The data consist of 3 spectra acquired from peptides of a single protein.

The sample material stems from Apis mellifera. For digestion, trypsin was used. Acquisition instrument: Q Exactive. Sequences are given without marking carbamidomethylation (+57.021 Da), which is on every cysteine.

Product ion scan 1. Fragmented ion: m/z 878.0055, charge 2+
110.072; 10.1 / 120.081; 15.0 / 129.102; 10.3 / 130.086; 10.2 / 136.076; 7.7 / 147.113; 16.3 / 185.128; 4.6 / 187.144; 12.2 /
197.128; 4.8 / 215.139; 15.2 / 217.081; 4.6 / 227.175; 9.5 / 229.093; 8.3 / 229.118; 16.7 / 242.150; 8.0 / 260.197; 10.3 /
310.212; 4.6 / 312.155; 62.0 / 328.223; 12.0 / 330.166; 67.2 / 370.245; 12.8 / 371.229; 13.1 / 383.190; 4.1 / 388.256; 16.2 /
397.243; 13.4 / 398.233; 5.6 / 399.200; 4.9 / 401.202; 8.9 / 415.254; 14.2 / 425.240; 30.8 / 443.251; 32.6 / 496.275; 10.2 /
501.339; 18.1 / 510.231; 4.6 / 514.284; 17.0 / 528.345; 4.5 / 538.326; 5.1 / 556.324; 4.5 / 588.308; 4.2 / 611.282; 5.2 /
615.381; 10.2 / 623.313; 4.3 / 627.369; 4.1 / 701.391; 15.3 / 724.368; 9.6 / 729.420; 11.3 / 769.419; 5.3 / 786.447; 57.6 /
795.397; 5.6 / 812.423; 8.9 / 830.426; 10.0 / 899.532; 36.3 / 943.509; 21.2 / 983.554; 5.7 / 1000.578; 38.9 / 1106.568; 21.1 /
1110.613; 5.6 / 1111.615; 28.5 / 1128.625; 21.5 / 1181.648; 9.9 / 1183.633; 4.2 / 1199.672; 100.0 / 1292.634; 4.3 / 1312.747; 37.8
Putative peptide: LDTLLAQTLGNNIQIK, probability 99%
Labelled peaks:
  147.113 y1
  260.197 y2
  388.256 y3
  501.339 y4
  615.381 y5
  729.420 y6
  786.447 y7
  899.532 y8
  1000.578 y9
  1128.625 y10
  1199.672 y11
  1312.747 y12
  229.118 b2
  330.166 b3
  443.251 b4
  627.369 b6
  129.102 y1-H2O
  130.086 y1-NH3
  370.245 y3-H2O
  371.229 y3-NH3
  769.419 y7-NH3
  983.554 y9-NH3
  1110.613 y10-H2O
  1111.615 y10-NH3
  312.155 b3-H2O
  425.240 b4-H2O
  538.326 b5-H2O
  415.254 a4
  185.128 int. LA
  187.144 int. TL-CO
  197.128 int. TL-H2O
  215.139 int. TL
  217.081 int. DT
  227.175 int. LL
  229.093 int. NN
  242.150 int. IQ
  310.212 int. TLL-H2O
  328.223 int. TLL
  399.200 int. LGNN

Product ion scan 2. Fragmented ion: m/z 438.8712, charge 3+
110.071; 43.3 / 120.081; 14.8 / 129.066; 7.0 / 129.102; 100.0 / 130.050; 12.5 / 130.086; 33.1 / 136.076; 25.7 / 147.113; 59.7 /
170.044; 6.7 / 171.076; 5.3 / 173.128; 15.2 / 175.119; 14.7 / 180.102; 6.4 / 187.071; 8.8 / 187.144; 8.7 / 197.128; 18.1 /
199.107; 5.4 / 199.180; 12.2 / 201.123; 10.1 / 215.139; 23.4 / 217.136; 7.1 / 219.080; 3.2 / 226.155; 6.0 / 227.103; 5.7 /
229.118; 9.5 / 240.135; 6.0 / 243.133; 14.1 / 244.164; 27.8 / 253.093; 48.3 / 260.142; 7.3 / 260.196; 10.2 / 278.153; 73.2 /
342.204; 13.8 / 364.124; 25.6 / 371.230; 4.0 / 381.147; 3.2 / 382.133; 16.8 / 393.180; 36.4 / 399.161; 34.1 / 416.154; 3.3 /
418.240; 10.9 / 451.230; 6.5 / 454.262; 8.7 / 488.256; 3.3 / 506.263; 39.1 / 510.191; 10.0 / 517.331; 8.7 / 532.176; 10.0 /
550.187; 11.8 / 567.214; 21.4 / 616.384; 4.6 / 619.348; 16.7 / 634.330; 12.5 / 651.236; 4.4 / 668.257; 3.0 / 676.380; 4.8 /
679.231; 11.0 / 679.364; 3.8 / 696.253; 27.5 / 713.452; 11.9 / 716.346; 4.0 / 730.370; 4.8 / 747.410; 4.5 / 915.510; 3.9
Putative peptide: HDEQGEIIDMK, probability 99%
Labelled peaks:
  147.113 y1
  278.153 y2
  393.180 y3
  506.263 y4
  619.348 y5
  253.093 b2
  382.133 b3
  510.191 b4
  567.214 b5
  696.253 b6
  129.102 y1-H2O
  130.086 y1-NH3
  260.142 y2-H2O
  488.256 y4-H2O
  364.124 b3-H2O
  550.187 b5-NH3
  679.231 b6-NH3
  187.071 int. GE
  201.123 int. ID-CO
  215.139 int. EI-CO
  229.118 int. ID
  243.133 int. EI
  342.204 int. IID
  110.071 imm(H)

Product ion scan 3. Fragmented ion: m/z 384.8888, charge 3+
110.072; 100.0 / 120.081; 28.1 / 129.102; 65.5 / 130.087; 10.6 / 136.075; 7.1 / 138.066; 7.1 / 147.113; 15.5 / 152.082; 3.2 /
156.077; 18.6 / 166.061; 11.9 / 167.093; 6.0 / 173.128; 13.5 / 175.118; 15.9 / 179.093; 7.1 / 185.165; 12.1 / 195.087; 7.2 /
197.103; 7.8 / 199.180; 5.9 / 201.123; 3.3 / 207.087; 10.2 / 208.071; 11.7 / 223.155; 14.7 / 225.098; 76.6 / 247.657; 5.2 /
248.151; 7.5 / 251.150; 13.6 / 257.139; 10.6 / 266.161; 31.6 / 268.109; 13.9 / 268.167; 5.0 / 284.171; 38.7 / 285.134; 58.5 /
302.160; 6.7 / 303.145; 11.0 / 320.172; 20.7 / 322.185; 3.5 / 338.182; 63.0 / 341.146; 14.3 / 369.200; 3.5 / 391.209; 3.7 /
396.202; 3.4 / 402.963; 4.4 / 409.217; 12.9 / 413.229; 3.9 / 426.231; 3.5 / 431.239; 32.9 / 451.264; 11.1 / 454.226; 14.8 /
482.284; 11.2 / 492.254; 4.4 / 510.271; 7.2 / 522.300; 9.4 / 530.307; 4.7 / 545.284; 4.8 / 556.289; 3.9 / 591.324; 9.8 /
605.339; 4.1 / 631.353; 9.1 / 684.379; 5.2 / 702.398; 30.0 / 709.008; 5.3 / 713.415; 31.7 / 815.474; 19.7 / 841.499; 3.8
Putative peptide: LSHIATVFHK, probability 99%
Labelled peaks:
  147.113 y1
  284.171 y2
  431.239 y3
  530.307 y4
  631.353 y5
  702.398 y6
  815.474 y7
  201.123 b2
  338.182 b3
  451.264 b4
  522.300 b5
  129.102 y1-H2O
  130.087 y1-NH3
  266.161 y2-H2O
  413.229 y3-H2O
  684.379 y6-H2O
  320.172 b3-H2O
  605.339 b6-H2O
  173.128 a2
  197.103 int. SH-CO
  207.087 int. SH-H2O
  223.155 int. HI-CO
  225.098 int. SH
  251.150 int. HI
  257.139 int. FH-CO
  285.134 int. FH
  322.185 int. HIA
  409.217 int. SHIA
  110.072 imm(H)
  120.081 imm(F)

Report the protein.
Uncharacterized protein LOC725439 (LOC725439, A0A7M7IGK5).

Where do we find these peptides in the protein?
LDTLLAQTLGNNIQIK (13-28), HDEQGEIIDMK (268-278), LSHIATVFHK (402-411).

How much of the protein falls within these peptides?
Coverage 9% (37/417 residues).